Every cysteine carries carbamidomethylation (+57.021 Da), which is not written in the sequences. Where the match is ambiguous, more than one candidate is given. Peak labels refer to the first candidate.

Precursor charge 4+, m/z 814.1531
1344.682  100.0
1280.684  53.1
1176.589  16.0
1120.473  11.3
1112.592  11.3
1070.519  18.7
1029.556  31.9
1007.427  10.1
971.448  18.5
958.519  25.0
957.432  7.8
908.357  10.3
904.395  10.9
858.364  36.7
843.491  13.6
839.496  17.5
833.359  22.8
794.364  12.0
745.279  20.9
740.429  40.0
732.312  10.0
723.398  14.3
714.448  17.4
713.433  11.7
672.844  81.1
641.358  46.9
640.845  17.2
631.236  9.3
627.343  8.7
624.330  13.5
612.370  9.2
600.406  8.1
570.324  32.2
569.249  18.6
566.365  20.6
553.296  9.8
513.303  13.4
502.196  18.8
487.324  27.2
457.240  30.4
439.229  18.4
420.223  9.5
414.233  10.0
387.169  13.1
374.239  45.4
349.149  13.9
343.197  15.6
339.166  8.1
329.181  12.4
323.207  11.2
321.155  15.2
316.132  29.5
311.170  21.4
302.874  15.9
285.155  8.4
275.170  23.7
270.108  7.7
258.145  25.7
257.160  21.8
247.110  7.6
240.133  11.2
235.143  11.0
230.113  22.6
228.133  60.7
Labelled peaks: 1344.682 y12, 672.844 y12^2+, 228.133 b2, 1280.684 y12-CH4SO, 641.358 b6, 374.239 y3, 740.429 b7, 570.324 b5, 1029.556 y9, 457.240 b4, 316.132 PAM(+15.99) internal, 487.324 y4, 258.145 y2-NH3, 958.519 y8, 275.170 y2, 230.113 TQ internal, 257.160 y2-H2O, 311.170 b3-H2O, 502.196 PAM(+15.99)AD internal, 439.229 b4-H2O, 839.496 b8, 714.448 y6, 640.845 y12-CH4SO^2+, 1176.589 y10, 343.197 ITQ internal, 723.398 b7-NH3, 349.149 GGAY internal, 843.491 y7, 387.169 PAM(+15.99)A internal, 329.181 b3, 1112.592 y10-CH4SO, 414.233 TQIA internal, 553.296 b5-NH3, 631.236 PAM(+15.99)ADE internal, 600.406 y5, 247.110 VM(+15.99) internal
Call: NITQIAVVM(+15.99)GSCTAGGAYVPAM(+15.99)ADENIIVQK (firm, 99%)
Modifications: oxidation on M9 and oxidation on M22; Elemental formula: C138H229N37O47S3; Calculated monoisotopic mass: 3252.5829 Da; Precursor mass error: +0.1 ppm; Bonds covered: 17 of 30; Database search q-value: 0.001; Species: Mus musculus; Residues the ladder does not order: N1-I2, M9-V19, P20-A21, Q30-K31

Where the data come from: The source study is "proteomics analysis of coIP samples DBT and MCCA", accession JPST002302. The sample material stems from Mus musculus. The sample: genotype: wild type; treatment: anti-MCCA antibody pull-down. Proteolysis was carried out with trypsin. MS instrument: Q Exactive | fragmentation: HCD.